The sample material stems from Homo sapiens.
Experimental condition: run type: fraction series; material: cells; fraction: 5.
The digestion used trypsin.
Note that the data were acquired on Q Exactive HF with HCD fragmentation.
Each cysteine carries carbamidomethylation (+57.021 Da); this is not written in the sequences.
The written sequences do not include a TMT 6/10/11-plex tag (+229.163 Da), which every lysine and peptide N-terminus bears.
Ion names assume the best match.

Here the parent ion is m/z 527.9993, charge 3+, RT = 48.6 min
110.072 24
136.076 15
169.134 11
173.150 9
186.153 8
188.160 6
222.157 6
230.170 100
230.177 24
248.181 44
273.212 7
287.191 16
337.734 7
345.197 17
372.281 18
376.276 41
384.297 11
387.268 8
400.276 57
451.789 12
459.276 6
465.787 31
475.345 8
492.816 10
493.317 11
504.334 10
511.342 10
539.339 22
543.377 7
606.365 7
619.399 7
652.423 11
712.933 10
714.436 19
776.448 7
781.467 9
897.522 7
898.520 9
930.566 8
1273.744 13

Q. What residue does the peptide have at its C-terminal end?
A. Lysine (K).

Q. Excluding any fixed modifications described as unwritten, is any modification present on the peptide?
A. Negative.

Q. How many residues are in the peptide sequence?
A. A total of 7 residues.

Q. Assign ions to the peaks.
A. 230.170 = cleaved tag; 376.276 = y1; 465.787 = b4^2+; 539.339 = y2; 345.197 = b1; 136.076 = Imm-Y; 652.423 = y3; 781.467 = y4; 930.566 = b4; 619.399 = y6^2+

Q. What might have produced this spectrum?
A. DKVEIYK - very strong, 99%

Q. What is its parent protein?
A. Exosome complex component CSL4 (EXOSC1, Q9Y3B2), residues 114 to 120.

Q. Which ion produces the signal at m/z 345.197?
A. m/z: 345.197 | Ion: b1 | Description: the first residue (D), charge 1+

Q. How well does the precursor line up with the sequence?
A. The theoretical m/z is 527.9988, which gives an error of +0.9 ppm.

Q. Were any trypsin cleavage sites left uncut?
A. The sequence shows 1: after K2.